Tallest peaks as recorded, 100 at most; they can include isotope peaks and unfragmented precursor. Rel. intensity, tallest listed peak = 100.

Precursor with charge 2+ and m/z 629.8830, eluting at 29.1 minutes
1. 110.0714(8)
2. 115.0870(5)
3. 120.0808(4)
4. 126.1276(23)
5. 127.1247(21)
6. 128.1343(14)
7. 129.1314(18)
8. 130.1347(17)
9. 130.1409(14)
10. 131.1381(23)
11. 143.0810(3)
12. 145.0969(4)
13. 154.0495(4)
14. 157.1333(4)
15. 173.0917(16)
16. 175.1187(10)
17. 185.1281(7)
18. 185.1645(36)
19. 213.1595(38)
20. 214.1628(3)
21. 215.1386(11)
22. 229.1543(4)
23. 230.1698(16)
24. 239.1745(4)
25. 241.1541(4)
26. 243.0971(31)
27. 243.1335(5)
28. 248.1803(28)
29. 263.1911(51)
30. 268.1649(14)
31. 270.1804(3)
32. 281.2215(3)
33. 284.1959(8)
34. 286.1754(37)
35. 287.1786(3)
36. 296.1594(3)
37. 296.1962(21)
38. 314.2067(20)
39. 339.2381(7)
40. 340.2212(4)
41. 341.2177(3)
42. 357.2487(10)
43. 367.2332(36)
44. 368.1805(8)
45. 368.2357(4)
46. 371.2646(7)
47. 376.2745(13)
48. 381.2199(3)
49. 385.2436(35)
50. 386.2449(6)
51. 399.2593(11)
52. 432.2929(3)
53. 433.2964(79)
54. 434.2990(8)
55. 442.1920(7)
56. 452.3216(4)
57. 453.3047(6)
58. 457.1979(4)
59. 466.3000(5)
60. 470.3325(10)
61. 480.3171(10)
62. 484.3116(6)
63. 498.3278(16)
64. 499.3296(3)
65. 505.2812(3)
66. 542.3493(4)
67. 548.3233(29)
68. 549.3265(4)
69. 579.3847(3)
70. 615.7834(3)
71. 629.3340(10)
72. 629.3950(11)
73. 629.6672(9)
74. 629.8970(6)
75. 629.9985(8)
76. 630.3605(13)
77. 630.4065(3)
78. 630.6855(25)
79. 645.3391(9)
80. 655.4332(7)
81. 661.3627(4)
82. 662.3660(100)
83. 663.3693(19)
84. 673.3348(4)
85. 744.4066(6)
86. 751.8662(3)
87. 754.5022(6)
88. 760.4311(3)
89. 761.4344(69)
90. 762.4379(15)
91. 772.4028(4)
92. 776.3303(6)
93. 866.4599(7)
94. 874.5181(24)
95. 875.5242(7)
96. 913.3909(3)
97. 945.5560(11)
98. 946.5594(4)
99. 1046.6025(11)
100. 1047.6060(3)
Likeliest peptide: VLTALVNDGK(tmt) [0.99]
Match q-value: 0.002; Protein: Dissimilatory sulfite reductase-asociated protein DsvD (DQK91_03405, A0A6P1ZJF5); Location: 41-50; Protein's organism: Oceanidesulfovibrio marinus; Observed mass: 1257.751 Da; Order not fixed by the main ion series: V1-L2
Matched peaks: 662.3660 -> y(4); 433.2964 -> y(2); 761.4344 -> y(5); 213.1595 -> b(2); 286.1754 -> internal LTA; 367.2332 -> b(4)-18; 185.1645 -> a(2); 385.2436 -> b(4); 548.3233 -> y(3); 874.5181 -> y(6); 126.1276 -> reporter ion; 131.1381 -> reporter ion; 127.1247 -> reporter ion; 296.1962 -> b(3)-18; 314.2067 -> b(3); 663.3693 -> y(4) 13C; 129.1314 -> reporter ion; 130.1347 -> reporter ion; 230.1698 -> whole tag; 173.0917 -> internal TA; 498.3278 -> b(5); 762.4379 -> y(5) 13C; 128.1343 -> reporter ion; 130.1409 -> reporter ion; 268.1649 -> internal LTA-18; 376.2745 -> y(1); 945.5560 -> y(7); 215.1386 -> internal LT; 399.2593 -> internal LTAL; 1046.6025 -> y(8); 480.3171 -> b(5)-18; 470.3325 -> a(5); 357.2487 -> a(4); 645.3391 -> y(4)-17; 284.1959 -> internal ALV; 434.2990 -> y(2) 13C; 185.1281 -> internal AL; 875.5242 -> y(6) 13C; 866.4599 -> b(9)-17; 744.4066 -> y(5)-17; 386.2449 -> b(4) 13C; 368.2357 -> b(4)-18 13C; 157.1333 -> internal AL-28; 946.5594 -> y(7) 13C; 549.3265 -> y(3) 13C; 145.0969 -> internal TA-28; 287.1786 -> internal LTA 13C; 579.3847 -> b(6)-18; 1047.6060 -> y(8) 13C; 214.1628 -> b(2) 13C; 499.3296 -> b(5) 13C; 381.2199 -> y(5)^2

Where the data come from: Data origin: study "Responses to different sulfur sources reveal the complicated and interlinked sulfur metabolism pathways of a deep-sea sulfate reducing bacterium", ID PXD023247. The analysed material came from Oceanidesulfovibrio marinus. Experimental condition: run type: fraction series; strain: CS1; material: cells. Peptides were generated by digestion with trypsin. Data were collected with HCD fragmentation on Q Exactive Plus.